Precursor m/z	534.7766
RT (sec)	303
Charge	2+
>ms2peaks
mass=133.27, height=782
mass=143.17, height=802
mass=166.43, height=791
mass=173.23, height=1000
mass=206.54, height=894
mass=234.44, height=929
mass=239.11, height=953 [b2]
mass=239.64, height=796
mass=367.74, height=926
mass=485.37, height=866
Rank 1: THTSHKETK, 0.60

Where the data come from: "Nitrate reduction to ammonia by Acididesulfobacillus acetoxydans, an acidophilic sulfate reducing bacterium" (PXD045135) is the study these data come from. Biological source: Acididesulfobacillus acetoxydans. Sample details: strain: DSM 29876; material: cells; medium: anoxic basal medium with glycerol and yeast extract; time: mid-exponential phase; treatment: sulfate as electron acceptor (20 mM sulfate). Protease for the digest: trypsin. The measurements used Orbitrap Exploris 480 as the mass spectrometer and HCD for fragmentation.